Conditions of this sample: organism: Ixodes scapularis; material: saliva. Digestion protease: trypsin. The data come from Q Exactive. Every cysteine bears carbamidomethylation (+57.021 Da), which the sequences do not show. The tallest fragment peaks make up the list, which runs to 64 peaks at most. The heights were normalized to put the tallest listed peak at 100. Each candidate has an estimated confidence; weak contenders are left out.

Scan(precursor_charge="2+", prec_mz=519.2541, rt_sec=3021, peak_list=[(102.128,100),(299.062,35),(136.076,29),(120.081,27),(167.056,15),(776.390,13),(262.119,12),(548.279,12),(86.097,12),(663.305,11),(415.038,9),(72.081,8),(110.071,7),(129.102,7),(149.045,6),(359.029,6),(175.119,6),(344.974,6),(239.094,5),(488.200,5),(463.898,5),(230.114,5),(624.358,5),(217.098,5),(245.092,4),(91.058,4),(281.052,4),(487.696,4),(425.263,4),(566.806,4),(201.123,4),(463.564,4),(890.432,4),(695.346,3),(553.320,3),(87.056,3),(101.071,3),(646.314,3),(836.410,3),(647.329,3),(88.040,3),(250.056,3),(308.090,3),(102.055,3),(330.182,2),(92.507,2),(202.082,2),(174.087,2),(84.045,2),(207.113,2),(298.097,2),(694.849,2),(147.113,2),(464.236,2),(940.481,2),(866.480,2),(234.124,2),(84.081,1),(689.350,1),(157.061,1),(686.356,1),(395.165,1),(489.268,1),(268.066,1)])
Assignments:
y_1 +R	175.119
y_5	548.279
y_6 +D	663.305
y_7 +L	776.390
y_8 +N	890.432
b_2 +FN	262.119
b_2-NH3	245.092
a_2	234.124
immonium Q-NH3	84.045
immonium L/I	86.097
immonium N	87.056
immonium D	88.040
immonium Q	101.071
immonium F	120.081
Potential peptides:
1. FNLDSTQGR	secure, 99%
Formula: C43H68N14O16 | Calculated monoisotopic mass: 1036.4938 Da | Matched intensity: 25% | Backbone bonds with an ion: 5 of 8 | Protein: Peroxinectin, putative (IscW_ISCW007552, B7PUM7) | Position in protein: 204-212 | Neutral mass: 1036.494 Da | Order not fixed by the main ion series: S5-G8
Further peaks fit a co-eluting peptide: YPCHQELAQHLR (3+, m/z 517.92): y_3 425.263, y_4 553.320, y_5 624.358, y_7 866.480